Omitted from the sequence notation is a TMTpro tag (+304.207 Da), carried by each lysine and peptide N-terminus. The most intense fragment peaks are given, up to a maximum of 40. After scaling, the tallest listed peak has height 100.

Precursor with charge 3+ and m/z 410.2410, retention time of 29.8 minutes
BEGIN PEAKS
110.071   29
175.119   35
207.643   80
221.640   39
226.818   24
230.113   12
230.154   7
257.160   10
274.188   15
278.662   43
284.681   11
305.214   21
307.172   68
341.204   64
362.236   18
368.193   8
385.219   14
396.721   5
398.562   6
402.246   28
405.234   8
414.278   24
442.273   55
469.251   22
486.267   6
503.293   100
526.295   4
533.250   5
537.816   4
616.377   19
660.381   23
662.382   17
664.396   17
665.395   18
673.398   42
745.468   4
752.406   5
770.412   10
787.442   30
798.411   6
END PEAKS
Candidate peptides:
* HNGLTQVR 99%
Modifications: only the fixed ones
Elemental formula: C46[13C]7H90N16[15N]2O15
Calculated mass: 1227.7009 Da
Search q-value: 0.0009
Protein: PtrB protein (ptrB, Q6MII2)
Protein positions: 351-358
Protein's organism: Bdellovibrio bacteriovorus
Stretches of unproven order: none
Peak identities:
H immonium: 110.071
y1+: 175.119
b1++: 221.640
TQ internal: 230.113
y2-NH3+: 257.160
y2+: 274.188
b2++: 278.662
tag ion: 305.214
b3++: 307.172
y3-NH3+: 385.219
y3+: 402.246
b5-H2O++: 405.234
a1+: 414.278
b1+: 442.273
y4-NH3+: 486.267
y4+: 503.293
y5+: 616.377
y6+: 673.398
y7-NH3+: 770.412
y7+: 787.442

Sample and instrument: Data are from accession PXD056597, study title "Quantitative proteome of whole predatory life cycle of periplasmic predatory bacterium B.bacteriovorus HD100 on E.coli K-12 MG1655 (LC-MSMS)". The sample analysed here came from Bdellovibrio bacteriovorus HD100. Conditions of this sample: strain: HD100 and K-12 MG1655; material: cell pellet; genotype: wild type; medium: Ca/HEPES buffer. Protease: trypsin. Measurements were performed with Orbitrap Fusion Lumos as the instrument.